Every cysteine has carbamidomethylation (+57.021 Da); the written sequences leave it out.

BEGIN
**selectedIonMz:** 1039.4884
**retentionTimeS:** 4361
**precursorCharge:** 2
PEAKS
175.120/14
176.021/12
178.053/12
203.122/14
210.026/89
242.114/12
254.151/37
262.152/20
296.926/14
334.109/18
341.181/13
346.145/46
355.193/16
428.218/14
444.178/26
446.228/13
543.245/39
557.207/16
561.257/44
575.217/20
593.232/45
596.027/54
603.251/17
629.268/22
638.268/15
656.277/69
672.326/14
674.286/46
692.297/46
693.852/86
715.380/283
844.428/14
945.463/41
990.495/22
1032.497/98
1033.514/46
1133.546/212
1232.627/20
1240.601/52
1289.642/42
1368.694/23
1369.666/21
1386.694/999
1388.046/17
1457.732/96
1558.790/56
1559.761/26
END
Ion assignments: 175.120 [y1 +R] | 262.152 [y2 +S] | 715.380 [y7] | 844.428 [y8 +E] | 945.463 [y9 +T] | 1032.497 [y10 +S] | 1133.546 [y11 +T] | 1232.627 [y12 +V] | 1289.642 [y13 +G] | 1386.694 [y14 +P] | 693.852 [y14^2] | 1457.732 [y15 +A] | 1558.790 [y16 +T] | 346.145 [b3 +VMD] | 692.297 [b7] | 1368.694 [y14-18] | 1369.666 [y14-17] | 603.251 [b6-18] | 674.286 [b7-18] | 203.122 [a2] | 254.151 [internal-PGV] | 334.109 [internal-MDS]
Top candidate: VMDSSTAPGVTSTEPGGLESR
Match confidence: 0.99
Competing matches: none
Chemical formula: C84H140N24O35S
Calculated monoisotopic mass: 2076.9634 Da
Precursor error: -0.5 ppm
Share of listed intensity explained: 76%
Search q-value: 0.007
Peptide ends: one end was not made by the enzyme
Stretches of unproven order: V1-D3, P15-E19

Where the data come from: The proteins were cleaved with trypsin. Data were collected on Q Exactive.